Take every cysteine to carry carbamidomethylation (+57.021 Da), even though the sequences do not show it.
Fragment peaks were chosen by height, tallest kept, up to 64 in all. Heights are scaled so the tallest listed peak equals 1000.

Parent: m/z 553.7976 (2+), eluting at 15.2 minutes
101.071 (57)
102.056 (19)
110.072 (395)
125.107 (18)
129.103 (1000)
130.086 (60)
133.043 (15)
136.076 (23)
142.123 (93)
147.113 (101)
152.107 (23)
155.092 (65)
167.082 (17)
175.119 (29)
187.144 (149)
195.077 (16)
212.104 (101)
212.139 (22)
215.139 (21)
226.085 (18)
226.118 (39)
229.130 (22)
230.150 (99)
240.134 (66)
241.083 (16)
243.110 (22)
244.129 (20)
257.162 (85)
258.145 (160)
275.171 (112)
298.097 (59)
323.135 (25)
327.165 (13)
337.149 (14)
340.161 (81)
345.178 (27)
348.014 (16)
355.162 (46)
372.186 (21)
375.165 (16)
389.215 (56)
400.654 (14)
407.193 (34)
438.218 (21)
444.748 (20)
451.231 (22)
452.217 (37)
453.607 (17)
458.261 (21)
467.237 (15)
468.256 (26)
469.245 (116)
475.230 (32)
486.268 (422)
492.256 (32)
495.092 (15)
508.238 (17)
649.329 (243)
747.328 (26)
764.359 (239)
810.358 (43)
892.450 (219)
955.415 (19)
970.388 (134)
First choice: ITKDYPNQK
Est. probability: 0.99
PTMs: none; Elemental formula: C49H79N13O16; Theoretical neutral mass: 1105.5768 Da; Precursor error: +3.5 ppm; Intensity explained: 67%; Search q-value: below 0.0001; Protein: ABC transporter substrate-binding protein PnrA-like domain-containing protein (HMPREF9195_01189, A0AA87NRV4); Neutral mass: 1105.581 Da
Fragment annotation:
147.113  y1 +K
275.171  y2 +Q
389.215  y3 +N
486.268  y4 +P
649.329  y5 +Y
764.359  y6 +D
892.450  y7 +K
215.139  b2 +IT
458.261  b4 +KD
129.103  y1-H2O
130.086  y1-NH3
257.162  y2-H2O
258.145  y2-NH3
372.186  y3-NH3
468.256  y4-H2O
469.245  y4-NH3
747.328  y6-NH3
438.218  y7-NH3++
187.144  a2
327.165  internal-TKD-H2O
340.161  internal-PNQ
345.178  internal-TKD
375.165  internal-YPN
407.193  internal-KDY
508.238  internal-TKDY
101.071  immonium Q
136.076  immonium Y

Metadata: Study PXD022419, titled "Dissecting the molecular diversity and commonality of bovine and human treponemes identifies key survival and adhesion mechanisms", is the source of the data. Recorded for this sample: material: cell pellet. The peptides result from digestion with trypsin. Note that the instrument was Q Exactive.